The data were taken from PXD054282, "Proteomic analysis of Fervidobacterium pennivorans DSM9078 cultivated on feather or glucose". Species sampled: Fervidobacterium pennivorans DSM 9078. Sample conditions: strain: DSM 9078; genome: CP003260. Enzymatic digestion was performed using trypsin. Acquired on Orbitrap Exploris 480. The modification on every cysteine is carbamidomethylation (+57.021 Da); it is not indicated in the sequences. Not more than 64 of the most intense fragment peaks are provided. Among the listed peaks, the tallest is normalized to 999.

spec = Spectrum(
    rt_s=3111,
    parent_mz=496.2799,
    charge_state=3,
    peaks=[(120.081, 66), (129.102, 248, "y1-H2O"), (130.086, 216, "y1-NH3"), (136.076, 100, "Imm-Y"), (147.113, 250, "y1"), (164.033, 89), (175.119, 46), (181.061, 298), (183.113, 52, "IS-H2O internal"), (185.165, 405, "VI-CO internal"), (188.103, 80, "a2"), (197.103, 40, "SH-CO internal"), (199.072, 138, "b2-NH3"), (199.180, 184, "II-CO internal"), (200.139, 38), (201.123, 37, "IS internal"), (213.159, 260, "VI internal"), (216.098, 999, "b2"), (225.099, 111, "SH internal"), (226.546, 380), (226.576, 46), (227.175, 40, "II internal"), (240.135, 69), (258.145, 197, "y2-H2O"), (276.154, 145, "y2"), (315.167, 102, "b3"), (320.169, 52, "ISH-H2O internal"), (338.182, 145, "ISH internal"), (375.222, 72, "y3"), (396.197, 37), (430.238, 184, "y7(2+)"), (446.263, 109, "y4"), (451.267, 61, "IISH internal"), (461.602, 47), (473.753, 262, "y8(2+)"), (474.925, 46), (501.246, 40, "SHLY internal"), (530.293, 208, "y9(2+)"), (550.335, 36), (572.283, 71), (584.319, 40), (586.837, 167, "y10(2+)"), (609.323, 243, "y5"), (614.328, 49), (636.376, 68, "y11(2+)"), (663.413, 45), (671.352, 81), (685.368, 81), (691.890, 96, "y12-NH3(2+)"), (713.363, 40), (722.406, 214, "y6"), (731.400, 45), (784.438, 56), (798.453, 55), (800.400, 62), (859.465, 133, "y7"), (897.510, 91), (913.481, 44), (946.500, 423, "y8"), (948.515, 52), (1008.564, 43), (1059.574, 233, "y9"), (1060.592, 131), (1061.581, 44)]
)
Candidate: SQVIISHLYAVEK
P(correct): 0.99
Modifications: none | Formula: C68H111N17O20 | Calculated mass: 1485.8191 Da | Bonds covered: 11 of 12 | Taxon: Fervidobacterium pennivorans | Order not fixed by the main ion series: S1-Q2